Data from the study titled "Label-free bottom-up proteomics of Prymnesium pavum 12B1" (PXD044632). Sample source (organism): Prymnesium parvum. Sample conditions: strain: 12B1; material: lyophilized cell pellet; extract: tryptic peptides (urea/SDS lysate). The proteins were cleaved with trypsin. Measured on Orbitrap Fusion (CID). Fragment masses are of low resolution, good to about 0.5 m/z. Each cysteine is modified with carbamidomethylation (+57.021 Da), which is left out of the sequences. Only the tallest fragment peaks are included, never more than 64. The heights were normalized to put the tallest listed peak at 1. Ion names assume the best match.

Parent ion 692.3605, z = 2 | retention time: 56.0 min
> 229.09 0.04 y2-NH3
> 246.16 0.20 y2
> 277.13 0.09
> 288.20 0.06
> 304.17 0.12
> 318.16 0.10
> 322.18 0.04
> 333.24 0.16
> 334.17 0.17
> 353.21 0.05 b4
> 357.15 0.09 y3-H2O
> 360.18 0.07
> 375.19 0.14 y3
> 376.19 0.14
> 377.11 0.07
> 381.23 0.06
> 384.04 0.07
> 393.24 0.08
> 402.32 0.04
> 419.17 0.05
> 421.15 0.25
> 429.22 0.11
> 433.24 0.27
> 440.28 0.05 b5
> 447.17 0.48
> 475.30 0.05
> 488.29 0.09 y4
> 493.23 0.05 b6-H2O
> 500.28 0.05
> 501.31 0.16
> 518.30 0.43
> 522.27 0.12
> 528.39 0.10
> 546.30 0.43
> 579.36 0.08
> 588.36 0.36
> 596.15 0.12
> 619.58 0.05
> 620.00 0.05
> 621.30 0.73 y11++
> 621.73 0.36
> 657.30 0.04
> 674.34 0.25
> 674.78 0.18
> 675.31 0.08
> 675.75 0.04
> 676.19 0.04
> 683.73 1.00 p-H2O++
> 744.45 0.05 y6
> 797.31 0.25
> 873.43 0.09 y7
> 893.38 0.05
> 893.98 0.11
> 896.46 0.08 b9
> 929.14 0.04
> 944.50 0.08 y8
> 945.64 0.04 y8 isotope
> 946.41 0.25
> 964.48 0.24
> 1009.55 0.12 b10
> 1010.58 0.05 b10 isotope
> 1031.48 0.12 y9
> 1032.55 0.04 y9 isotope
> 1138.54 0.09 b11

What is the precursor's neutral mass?
M = (m/z − 1.00728) × 2 = 1382.706 Da.

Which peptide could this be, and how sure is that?
AAPLSAEQQLEAR [0.99]

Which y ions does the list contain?
y2, y3, y4, y6, y7, y8, y9 and y11.

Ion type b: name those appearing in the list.
b4, b5, b9, b10 and b11.

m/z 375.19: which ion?
You are looking at y3 at m/z 375.19, which corresponds to the last 3 residues (EAR), charge 1+.